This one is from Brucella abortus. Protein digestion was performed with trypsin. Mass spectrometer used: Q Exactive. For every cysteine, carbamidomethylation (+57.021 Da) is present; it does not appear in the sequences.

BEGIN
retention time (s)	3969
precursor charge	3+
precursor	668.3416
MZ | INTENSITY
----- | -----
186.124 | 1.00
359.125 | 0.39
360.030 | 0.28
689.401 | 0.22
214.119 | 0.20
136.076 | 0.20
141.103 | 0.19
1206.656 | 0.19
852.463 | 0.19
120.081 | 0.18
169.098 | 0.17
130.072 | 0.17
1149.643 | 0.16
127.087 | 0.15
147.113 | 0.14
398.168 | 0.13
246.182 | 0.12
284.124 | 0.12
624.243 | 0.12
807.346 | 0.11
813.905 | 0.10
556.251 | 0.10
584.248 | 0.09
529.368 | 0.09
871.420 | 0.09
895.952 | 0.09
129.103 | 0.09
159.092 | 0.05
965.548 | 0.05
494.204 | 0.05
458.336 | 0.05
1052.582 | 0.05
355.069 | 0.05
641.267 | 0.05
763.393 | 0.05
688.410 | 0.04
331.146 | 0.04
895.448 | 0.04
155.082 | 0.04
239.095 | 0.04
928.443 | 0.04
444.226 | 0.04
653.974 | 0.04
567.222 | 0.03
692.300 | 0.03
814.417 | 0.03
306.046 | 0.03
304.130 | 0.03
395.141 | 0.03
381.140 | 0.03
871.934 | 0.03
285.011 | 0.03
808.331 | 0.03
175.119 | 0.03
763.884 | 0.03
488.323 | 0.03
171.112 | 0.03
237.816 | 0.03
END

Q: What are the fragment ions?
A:
a2+	186.124
y6+	689.401
b2+	214.119
immonium Y	136.076
y11+	1206.656
y7+	852.463
y10+	1149.643
internal-PG-CO	127.087
y1+	147.113
internal-PGEN	398.168
y2+	246.182
internal-PGE	284.124
internal-PGENW	584.248
y5+	529.368
y16++ 13C	895.952
y1-H2O+	129.103
immonium W	159.092
y8+	965.548
internal-YCAV	494.204
y4+	458.336
y9+	1052.582
internal-PGENWG	641.267
internal-CAV	331.146
y16++	895.448
internal-PG	155.082
internal-CAVI	444.226
internal-YCA	395.141
internal-AV	171.112

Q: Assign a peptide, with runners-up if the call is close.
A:
  NVPGENWGPSLYCAVIVK (high)

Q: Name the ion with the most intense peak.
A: It is a2+ at m/z 186.124: the first 2 residues (NV), charge 1+, minus CO.